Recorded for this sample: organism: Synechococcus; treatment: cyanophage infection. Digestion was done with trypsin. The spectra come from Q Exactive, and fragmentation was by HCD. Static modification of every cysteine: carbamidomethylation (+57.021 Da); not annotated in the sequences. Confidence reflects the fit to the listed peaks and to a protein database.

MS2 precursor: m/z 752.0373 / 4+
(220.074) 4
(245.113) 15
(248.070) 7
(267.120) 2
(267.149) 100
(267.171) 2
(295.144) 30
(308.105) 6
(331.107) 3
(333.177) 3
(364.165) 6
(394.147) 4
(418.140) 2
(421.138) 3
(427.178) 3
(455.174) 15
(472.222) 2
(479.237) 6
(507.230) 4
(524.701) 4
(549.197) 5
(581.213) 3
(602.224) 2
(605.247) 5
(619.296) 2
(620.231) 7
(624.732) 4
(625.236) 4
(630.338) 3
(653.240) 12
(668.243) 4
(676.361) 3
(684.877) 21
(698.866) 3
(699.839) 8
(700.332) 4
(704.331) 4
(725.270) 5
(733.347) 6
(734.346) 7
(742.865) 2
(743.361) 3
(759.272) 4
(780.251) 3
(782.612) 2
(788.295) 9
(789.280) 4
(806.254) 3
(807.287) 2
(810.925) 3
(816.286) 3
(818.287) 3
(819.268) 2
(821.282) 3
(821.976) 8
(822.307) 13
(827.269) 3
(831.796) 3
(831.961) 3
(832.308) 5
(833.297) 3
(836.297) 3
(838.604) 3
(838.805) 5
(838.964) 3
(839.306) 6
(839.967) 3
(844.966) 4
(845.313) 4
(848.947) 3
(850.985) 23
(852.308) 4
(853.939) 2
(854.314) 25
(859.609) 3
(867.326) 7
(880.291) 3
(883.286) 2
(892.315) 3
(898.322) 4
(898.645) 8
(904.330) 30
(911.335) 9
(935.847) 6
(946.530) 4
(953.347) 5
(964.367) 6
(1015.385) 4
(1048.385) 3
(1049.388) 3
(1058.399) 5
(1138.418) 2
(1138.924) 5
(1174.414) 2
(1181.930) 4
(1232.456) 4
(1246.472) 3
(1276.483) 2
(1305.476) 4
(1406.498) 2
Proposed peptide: no confident match